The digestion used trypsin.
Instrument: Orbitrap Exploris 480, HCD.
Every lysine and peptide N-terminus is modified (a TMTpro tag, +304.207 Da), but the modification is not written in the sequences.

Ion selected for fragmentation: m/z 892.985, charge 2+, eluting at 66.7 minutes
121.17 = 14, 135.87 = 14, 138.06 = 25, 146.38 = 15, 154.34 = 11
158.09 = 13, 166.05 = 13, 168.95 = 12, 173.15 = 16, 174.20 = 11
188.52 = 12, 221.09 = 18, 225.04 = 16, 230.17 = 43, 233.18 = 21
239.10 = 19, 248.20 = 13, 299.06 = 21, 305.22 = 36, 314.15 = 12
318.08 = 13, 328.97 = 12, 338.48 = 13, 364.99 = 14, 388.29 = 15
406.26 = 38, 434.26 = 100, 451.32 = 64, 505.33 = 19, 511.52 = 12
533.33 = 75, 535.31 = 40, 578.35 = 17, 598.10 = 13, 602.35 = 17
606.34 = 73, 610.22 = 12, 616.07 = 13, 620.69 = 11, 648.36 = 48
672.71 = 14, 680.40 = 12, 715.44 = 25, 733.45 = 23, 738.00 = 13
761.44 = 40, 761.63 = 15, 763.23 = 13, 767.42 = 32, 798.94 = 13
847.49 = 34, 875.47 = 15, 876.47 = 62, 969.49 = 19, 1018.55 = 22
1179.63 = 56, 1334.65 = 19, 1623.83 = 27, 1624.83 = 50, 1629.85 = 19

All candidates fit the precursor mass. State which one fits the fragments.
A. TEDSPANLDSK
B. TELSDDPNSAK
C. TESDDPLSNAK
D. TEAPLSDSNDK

Selected: D, TEAPLSDSNDK. b and y ions that find a matching peak: 4 for A, 4 for B, 4 for C and 10 for D.

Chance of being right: 99%
Ion assignments: 451.32 y1, 680.40 y3, 767.42 y4, 969.49 y6, 1179.63 y8, 406.26 b1, 535.31 b2, 606.34 b3, 1018.55 b7, 1334.65 b10, 578.35 a3, 305.22 whole tag